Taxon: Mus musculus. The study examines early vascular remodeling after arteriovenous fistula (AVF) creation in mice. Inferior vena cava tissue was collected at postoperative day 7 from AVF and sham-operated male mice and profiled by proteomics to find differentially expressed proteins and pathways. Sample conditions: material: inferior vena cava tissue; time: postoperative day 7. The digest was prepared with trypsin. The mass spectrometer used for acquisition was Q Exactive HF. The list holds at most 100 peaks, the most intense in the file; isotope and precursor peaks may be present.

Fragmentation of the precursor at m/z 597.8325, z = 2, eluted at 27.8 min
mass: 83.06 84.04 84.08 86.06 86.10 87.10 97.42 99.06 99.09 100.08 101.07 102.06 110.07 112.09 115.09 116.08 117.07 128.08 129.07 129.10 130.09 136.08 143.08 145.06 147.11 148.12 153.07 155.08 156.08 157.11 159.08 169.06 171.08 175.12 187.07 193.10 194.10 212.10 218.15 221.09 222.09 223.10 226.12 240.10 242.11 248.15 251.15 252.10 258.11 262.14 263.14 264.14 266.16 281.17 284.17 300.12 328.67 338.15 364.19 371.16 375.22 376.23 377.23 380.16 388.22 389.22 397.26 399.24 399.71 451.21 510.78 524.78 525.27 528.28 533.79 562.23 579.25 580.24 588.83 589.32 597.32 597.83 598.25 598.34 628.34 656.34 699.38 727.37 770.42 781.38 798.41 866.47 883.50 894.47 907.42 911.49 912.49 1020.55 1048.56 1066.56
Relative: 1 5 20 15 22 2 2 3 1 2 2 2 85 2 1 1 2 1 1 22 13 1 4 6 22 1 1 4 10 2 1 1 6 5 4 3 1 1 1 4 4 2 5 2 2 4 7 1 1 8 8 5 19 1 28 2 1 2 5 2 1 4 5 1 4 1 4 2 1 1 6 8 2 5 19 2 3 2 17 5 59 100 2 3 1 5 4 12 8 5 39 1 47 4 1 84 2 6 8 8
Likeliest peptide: RLEEQAALHK
P(correct): 99%
Chemical formula: C51H87N17O16; Error: -1.0 ppm; Matched intensity: 72%; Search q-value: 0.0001; Protein's organism: Mus musculus; Order not fixed by the main ion series: R1-E3
What each peak is: 597.83 (prec++); 110.07 (Imm-H); 911.49 (b8); 883.50 (a8); 798.41 (b7); 284.17 (y2); 147.11 (y1); 129.10 (y1-H2O); 86.10 (Imm-L/I); 84.08 (Imm-K-NH3); 266.16 (y2-H2O); 588.83 (prec-H2O++); 130.09 (y1-NH3); 727.37 (b6); 770.42 (a7); 1048.56 (b9); 524.78 (b9++); 251.15 (int. LH); 510.78 (y9-H2O++); 1020.55 (y9-H2O); 656.34 (b5); 364.19 (b6++); 589.32 (prec-NH3++); 84.04 (Imm-E-H2O); 781.38 (b7-NH3); 528.28 (b4); 699.38 (a6); 397.26 (y3); 894.47 (b8-NH3); 143.08 (int. AA); 598.34 (prec++ isotope); 912.49 (b8 isotope); 87.10 (Imm-L/I isotope); 240.10 (int. EQ-H2O); 399.24 (b3); 101.07 (Imm-Q); 112.09 (Imm-R-NH3); 102.06 (Imm-E); 115.09 (int. AA-CO); 399.71 (b7++); 148.12 (y1 isotope); 328.67 (b5++); 258.11 (int. EQ)